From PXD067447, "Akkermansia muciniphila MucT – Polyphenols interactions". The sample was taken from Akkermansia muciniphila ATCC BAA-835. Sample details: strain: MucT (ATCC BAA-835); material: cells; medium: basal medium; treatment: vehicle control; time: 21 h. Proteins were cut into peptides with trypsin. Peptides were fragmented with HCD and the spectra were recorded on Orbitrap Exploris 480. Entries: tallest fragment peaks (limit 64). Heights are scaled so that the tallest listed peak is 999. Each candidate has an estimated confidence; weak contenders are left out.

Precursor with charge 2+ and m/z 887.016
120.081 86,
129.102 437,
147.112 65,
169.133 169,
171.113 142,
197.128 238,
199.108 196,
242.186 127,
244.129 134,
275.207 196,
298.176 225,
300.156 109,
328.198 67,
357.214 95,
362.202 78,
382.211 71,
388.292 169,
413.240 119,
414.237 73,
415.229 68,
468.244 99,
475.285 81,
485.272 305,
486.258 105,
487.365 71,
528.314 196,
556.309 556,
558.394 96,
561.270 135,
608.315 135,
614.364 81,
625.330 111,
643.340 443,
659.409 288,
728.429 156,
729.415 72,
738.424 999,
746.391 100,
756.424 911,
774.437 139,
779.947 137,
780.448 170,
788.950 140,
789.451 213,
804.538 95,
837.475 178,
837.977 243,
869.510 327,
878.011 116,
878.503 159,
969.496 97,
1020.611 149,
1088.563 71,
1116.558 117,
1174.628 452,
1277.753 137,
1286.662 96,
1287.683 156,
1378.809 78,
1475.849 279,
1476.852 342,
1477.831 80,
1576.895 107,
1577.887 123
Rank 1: VPTPTGSLTDFVAVLKK, confident, 99%
Calculated monoisotopic mass: 1772.0084 Da
Matched intensity: 50%
Neutral mass: 1772.017 Da
Order not fixed by the main ion series: G6-L8, T9-D10
Annotated peaks: 147.112 y(1), 275.207 y(2), 388.292 y(3), 487.365 y(4), 558.394 y(5), 804.538 y(7), 1020.611 y(9), 1277.753 y(12), 1378.809 y(13), 1475.849 y(14), 738.424 y(14) 2+, 1576.895 y(15), 788.950 y(15) 2+, 837.475 y(16) 2+, 197.128 b(2), 298.176 b(3), 969.496 b(10), 1116.558 b(11), 1286.662 b(13), 129.102 y(1)-H2O, 729.415 y(14)-H2O 2+, 779.947 y(15)-H2O 2+, 780.448 y(15)-NH3 2+, 169.133 a(2), 1088.563 a(11), 878.011 parent-H2O 2+, 878.503 parent-NH3 2+, 300.156 int TPT, 120.081 immonium F, 789.451 y(15) 2+ 13C, 837.977 y(16) 2+ 13C, 1476.852 y(14) 13C, 1577.887 y(15) 13C
Likely also present: SVGLELPAFLGKPMEGK (2+), giving 244.129 b(3), 357.214 b(4), 486.258 b(5), 561.270 y(5), 746.391 y(7), 1174.628 y(11)